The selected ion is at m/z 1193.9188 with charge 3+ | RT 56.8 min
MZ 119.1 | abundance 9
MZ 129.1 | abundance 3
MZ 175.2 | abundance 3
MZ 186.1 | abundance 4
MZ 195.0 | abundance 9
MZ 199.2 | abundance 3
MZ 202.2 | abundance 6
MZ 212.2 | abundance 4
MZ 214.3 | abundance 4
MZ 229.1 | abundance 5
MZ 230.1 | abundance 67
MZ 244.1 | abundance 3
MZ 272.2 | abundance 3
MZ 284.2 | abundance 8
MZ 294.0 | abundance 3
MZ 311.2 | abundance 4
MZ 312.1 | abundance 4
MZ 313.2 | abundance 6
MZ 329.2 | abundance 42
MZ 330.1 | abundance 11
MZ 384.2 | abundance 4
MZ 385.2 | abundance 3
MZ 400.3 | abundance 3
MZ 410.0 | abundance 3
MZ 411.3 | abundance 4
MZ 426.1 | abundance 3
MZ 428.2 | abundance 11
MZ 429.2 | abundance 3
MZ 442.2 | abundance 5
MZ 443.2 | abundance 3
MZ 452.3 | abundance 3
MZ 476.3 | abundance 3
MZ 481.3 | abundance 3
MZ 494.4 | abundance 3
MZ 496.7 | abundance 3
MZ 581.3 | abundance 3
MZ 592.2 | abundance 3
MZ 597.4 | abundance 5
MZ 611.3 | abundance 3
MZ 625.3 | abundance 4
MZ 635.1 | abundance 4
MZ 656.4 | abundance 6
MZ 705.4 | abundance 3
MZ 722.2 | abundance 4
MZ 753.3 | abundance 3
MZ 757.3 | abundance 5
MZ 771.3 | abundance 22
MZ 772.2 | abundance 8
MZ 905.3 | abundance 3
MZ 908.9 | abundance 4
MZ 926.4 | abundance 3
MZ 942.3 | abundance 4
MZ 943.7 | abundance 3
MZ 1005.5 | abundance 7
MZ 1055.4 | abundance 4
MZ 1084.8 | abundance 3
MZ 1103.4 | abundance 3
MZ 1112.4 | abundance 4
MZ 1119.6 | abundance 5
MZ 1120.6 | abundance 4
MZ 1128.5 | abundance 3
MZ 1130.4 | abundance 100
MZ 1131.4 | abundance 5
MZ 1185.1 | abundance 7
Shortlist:
  TQVVNNTNAISQANQNLANHAAADNPHPNYLHK (90%)
Modified residues: none
Molecular formula: C151H235N51O51
Theoretical neutral mass: 3578.7363 Da
Error: -0.5 ppm
Share of listed intensity explained: 38%
Bonds covered: 8 of 32
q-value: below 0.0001
From protein: Putative virion structural protein 20 (SPN3US_0167, G5DER0)
Position in protein: 339-371
Observed mass: 3578.735 Da
Fragment matches: 129.1: y1-H2O+, 230.1: b2+, 284.2: y2+, 311.2: b3-H2O+, 329.2: b3+, 428.2: b4+, 429.2: b4+ M+1, 753.3: y6-H2O+, 757.3: b7+, 771.3: y6+, 772.2: y6+ M+1, 1005.5: y8+, 1119.6: y9+

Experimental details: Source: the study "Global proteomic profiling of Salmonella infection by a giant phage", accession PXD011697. The sample analysed here came from Salmonella phage SPN3US. Sample details: material: cells; medium: M9CA medium with glucose. Proteolysis: trypsin. The measurements were made on Orbitrap Fusion Lumos. Fragment masses are of low resolution, good to about 0.5 m/z.